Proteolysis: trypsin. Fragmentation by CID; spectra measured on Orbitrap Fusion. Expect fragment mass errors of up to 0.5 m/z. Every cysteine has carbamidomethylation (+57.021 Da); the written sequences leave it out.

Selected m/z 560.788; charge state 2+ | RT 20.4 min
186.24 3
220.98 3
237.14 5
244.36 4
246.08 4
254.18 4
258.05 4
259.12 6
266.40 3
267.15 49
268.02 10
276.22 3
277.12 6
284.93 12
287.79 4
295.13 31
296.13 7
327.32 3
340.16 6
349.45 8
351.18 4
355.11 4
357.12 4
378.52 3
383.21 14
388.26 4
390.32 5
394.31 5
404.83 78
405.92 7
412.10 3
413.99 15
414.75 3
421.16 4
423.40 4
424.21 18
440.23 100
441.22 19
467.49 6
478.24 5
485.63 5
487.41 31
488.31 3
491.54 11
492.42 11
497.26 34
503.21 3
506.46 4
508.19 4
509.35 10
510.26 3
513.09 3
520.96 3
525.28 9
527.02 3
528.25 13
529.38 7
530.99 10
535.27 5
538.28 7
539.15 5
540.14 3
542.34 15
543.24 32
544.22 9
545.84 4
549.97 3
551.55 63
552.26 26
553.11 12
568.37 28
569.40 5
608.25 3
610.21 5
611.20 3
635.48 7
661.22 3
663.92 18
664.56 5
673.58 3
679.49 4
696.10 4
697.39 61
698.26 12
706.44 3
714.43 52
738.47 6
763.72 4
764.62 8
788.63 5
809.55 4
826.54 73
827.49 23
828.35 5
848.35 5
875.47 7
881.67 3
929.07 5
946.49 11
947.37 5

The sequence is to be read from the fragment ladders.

The uncharged mass of the precursor at m/z 560.788 (2+) is 1119.561 Da.

y series, read from the C-terminus, beginning at water plus a proton (19.018):
y2 246.08: +227.06 = a gap that may be A + R, or K/Q + V, or L/I + N (this step gives no order)
y3 383.21: +137.13 = H
y4 440.23: +57.02 = G
y5 568.37: +128.14 = K/Q
y6 697.39: +129.02 = E
y7 826.54: +129.15 = E
Last y ion to MH+: 294.03 = a gap that may be F + F, or F + M(+15.99), or M + Y, or M(+15.99) + M(+15.99) (this step gives no order)

b-ion ladder, read starting at the N-terminus, from a single proton (1.007):
b2 295.13: +294.12 = a gap that may be F + F, or F + M(+15.99), or M + Y, or M(+15.99) + M(+15.99) (this step gives no order)
b3 424.21: +129.08 = E
b 875.47: +451.26 = a gap that this step does not resolve
b 946.49: +71.02 = A
Beyond the last b ion, up to the whole peptide (MH+, less water): 156.07 = R

Result: [294.12]EE(K/Q)GHAR, incomplete where a mass is shown.

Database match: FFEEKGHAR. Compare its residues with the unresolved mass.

- FF: calculated 294.137, observed 294.12
Calculated mass 1119.546 Da; observed 1119.561 Da.

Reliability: 0.99
Fragment annotation: y2 (246.08), a2 (267.15), b2-H2O (277.12), y5 2+ (284.93), b2 (295.13), y6 2+ (349.45), y3 (383.21), y7 2+ (413.99), b3 (424.21), y4 (440.23), y4 M+1 (441.22), y8 2+ (487.41), a4 (525.28), b4-H2O (535.27), precursor-H2O 2+ (551.55), y5 (568.37), y5 M+1 (569.40), y6 (697.39), y6 M+1 (698.26), y7 (826.54), y7 M+1 (827.49), b7 (875.47), b8 (946.49), b8 M+1 (947.37)